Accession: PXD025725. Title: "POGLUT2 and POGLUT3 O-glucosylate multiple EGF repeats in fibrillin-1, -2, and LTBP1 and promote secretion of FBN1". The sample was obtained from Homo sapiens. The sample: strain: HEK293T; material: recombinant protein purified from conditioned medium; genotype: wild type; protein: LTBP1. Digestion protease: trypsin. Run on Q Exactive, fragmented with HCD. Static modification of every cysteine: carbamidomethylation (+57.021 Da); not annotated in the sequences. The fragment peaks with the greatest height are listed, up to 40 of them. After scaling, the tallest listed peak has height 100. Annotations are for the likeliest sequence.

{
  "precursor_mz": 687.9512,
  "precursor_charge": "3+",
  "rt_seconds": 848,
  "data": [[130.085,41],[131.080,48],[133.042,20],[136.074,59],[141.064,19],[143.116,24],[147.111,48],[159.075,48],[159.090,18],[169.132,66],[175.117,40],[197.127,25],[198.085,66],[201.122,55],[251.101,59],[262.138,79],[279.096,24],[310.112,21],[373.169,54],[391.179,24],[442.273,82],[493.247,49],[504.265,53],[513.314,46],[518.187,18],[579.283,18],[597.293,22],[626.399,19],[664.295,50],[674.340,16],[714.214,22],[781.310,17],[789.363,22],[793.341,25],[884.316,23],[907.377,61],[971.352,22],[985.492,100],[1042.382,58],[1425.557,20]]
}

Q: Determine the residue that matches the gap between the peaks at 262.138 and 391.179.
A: Between the peaks lies a gap of 129.041, matching glutamate (E), for which the residue mass is 129.043.

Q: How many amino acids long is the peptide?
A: Residue count: 18.

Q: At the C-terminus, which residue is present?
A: Lysine [K].

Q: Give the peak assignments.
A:
147.111  y1
262.138  y2
391.179  y3
504.265  y4
664.295  y5
793.341  y6
907.377  y7
781.310  y12^2
159.075  b2
1042.382  b10
130.085  y1-17
373.169  y3-18
141.064  b2-18
198.085  b3-18
131.080  a2
310.112  int. GDH
518.187  int. CEDI
133.042  imm C(cam)

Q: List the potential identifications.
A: ASGLGDHCEDINECLEDK [99%]